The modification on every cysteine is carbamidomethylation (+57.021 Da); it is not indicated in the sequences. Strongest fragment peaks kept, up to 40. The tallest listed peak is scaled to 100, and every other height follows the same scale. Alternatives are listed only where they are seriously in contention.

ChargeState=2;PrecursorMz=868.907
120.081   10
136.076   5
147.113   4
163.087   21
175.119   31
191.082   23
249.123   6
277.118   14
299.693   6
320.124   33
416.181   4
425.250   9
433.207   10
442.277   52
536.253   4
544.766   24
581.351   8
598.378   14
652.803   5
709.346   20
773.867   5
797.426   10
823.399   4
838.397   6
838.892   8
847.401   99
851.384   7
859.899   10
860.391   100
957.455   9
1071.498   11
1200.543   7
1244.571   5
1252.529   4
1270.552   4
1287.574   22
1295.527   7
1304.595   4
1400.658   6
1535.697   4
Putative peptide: [Carbamyl]-FELSENCSERPGLR, probability 99%
Theoretical neutral mass: 1735.7948 Da; Share of listed intensity explained: 72%; Cleavages seen: 7 of 13; Taxon: Homo sapiens; Precursor neutral mass: 1735.799 Da
Explained peaks:
m/z 120.081: imm(F)
m/z 163.087: a1
m/z 175.119: y1
m/z 191.082: b1
m/z 320.124: b2
m/z 425.250: y4-17
m/z 433.207: b3
m/z 442.277: y4
m/z 536.253: y9-17^2+
m/z 544.766: y9^2+
m/z 581.351: y5-17
m/z 598.378: y5
m/z 652.803: y11^2+
m/z 709.346: y12^2+
m/z 773.867: y13^2+
m/z 797.426: y7-17
m/z 859.899: parent-18^2+
m/z 860.391: parent-17^2+
m/z 957.455: y8-17
m/z 1071.498: y9-17
m/z 1200.543: y10-17
m/z 1287.574: y11-17
m/z 1295.527: b10
m/z 1304.595: y11
m/z 1400.658: y12-17

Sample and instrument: Sample from Homo sapiens. Sample details: clinical group: histologically normal; time: fetal; material: brain; extract: basic reversed-phase peptide fractionation; method: basic reversed-phase fractionation, LTQ Orbitrap Elite; fraction: 18. Proteins were subjected to digestion with trypsin. Precursor fragmentation: HCD.